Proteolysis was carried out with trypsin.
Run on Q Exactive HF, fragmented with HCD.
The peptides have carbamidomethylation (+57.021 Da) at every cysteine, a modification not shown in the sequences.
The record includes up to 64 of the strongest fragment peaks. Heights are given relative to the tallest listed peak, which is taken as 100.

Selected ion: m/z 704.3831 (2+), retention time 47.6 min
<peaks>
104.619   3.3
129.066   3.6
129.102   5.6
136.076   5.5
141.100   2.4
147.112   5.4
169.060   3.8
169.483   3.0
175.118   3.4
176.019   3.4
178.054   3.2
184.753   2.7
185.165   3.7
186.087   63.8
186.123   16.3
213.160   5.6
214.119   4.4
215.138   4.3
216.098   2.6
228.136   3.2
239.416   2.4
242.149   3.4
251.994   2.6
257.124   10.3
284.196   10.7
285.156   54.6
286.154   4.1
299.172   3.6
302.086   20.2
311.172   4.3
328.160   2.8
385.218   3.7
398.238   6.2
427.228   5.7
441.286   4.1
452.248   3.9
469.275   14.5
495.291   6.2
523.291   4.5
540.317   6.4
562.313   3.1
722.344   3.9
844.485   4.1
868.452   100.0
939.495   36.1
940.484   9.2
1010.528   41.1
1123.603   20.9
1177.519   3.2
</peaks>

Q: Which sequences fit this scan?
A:
1. GQVLAAPGSIETHK - 99%

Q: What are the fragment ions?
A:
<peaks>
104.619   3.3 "unknown"
129.066   3.6 "unknown"
129.102   5.6 "y1-H2O"
136.076   5.5 "unknown"
141.100   2.4 "unknown"
147.112   5.4 "y1"
169.060   3.8 "b2-NH3"
169.483   3.0 "unknown"
175.118   3.4 "unknown"
176.019   3.4 "unknown"
178.054   3.2 "unknown"
184.753   2.7 "unknown"
185.165   3.7 "int. VL-CO"
186.087   63.8 "b2"
186.123   16.3 "unknown"
213.160   5.6 "int. VL"
214.119   4.4 "unknown"
215.138   4.3 "unknown"
216.098   2.6 "unknown"
228.136   3.2 "int. QV"
239.416   2.4 "unknown"
242.149   3.4 "unknown"
251.994   2.6 "unknown"
257.124   10.3 "unknown"
284.196   10.7 "int. VLA"
285.156   54.6 "b3"
286.154   4.1 "unknown"
299.172   3.6 "unknown"
302.086   20.2 "unknown"
311.172   4.3 "unknown"
328.160   2.8 "unknown"
385.218   3.7 "y3"
398.238   6.2 "b4"
427.228   5.7 "unknown"
441.286   4.1 "unknown"
452.248   3.9 "b5-NH3"
469.275   14.5 "b5"
495.291   6.2 "unknown"
523.291   4.5 "b6-NH3"
540.317   6.4 "b6"
562.313   3.1 "y11++"
722.344   3.9 "unknown"
844.485   4.1 "unknown"
868.452   100.0 "y8"
939.495   36.1 "y9"
940.484   9.2 "unknown"
1010.528   41.1 "y10"
1123.603   20.9 "y11"
1177.519   3.2 "unknown"
</peaks>

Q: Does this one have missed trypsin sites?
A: The peptide contains none.

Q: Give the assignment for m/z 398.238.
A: Peak m/z 398.238 -> b4: the first 4 residues (GQVL), charge 1+.